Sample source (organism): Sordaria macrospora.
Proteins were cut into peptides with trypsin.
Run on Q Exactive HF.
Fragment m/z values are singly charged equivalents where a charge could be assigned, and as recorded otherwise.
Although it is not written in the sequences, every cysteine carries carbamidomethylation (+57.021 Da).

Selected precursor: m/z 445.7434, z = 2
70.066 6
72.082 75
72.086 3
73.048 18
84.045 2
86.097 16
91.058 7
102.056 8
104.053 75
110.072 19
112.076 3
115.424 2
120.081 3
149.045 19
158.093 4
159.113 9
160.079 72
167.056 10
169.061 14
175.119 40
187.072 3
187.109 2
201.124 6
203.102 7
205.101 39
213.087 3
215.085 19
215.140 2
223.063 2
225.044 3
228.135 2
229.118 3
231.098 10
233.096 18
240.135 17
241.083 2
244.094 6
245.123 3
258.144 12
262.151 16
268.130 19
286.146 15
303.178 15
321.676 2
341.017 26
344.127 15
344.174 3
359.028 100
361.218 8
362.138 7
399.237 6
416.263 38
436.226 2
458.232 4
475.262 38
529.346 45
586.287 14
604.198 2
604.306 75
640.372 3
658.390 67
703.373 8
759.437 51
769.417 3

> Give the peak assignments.
y1 +R 175.12
y2 +Q 303.18
y3 +I 416.26
y4 +I 529.35
y5 +E 658.39
y6 +T 759.44
b2 +MT 233.10
b3 +E 362.14
y1-NH3 158.09
y3-NH3 399.24
y5-H2O 640.37
b2-H2O 215.09
b3-H2O 344.13
a2 205.10
int. TE-CO 203.10
int. TE-H2O 213.09
int. TE 231.10
Imm-E-H2O 84.05
Imm-L/I 86.10
Imm-E 102.06
Imm-M 104.05

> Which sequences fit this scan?
MTEIIQR
How sure: 99%

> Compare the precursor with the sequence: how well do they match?
The m/z should be 445.7418 in theory, so the error is +3.5 ppm.

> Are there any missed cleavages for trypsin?
No.

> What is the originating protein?
Small ribosomal subunit protein eS1 (RPS1, A0A8S8ZXF1), residues 168 to 174.